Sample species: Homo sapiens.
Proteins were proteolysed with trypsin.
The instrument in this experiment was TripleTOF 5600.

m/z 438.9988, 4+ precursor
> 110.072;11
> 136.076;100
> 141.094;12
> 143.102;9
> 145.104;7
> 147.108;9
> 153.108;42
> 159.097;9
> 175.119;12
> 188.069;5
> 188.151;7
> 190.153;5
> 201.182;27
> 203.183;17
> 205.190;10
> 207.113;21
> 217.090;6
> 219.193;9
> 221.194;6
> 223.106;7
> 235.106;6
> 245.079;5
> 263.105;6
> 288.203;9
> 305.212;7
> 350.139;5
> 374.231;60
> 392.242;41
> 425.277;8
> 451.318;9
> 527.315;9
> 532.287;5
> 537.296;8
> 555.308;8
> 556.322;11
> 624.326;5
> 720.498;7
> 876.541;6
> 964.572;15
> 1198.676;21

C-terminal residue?
Lysine, written K.

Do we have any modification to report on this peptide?
Yes, namely an iTRAQ 8-plex tag on the N-terminus and an iTRAQ 8-plex tag on K9.

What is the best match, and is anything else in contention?
* [iTRAQ8plex]-SYSFDEIRK[iTRAQ8plex] (0.99)

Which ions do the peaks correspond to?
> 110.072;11 [?]
> 136.076;100 [Y immonium]
> 141.094;12 [?]
> 143.102;9 [?]
> 145.104;7 [?]
> 147.108;9 [?]
> 153.108;42 [?]
> 159.097;9 [?]
> 175.119;12 [?]
> 188.069;5 [?]
> 188.151;7 [?]
> 190.153;5 [?]
> 201.182;27 [?]
> 203.183;17 [?]
> 205.190;10 [?]
> 207.113;21 [int SF-CO]
> 217.090;6 [?]
> 219.193;9 [?]
> 221.194;6 [?]
> 223.106;7 [?]
> 235.106;6 [int SF]
> 245.079;5 [int DE]
> 263.105;6 [int FD]
> 288.203;9 [?]
> 305.212;7 [tag ion]
> 350.139;5 [?]
> 374.231;60 [?]
> 392.242;41 [b1]
> 425.277;8 [y4 2+]
> 451.318;9 [y1]
> 527.315;9 [a2]
> 532.287;5 [?]
> 537.296;8 [b2-H2O]
> 555.308;8 [b2]
> 556.322;11 [y6 2+]
> 624.326;5 [b3-H2O]
> 720.498;7 [y3]
> 876.541;6 [?]
> 964.572;15 [y5]
> 1198.676;21 [y7]

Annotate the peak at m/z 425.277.
The peak at m/z 425.277 comes from y4 2+, that is, the last 4 residues (EIRK), charge 2+.

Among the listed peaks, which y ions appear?
y1, y3, y4, y5, y6 and y7.

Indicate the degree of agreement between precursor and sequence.
We calculate m/z 438.9990, so the error is -0.4 ppm.

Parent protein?
Nicotinamide phosphoribosyltransferase (NAMPT, P43490), residues 470 to 478.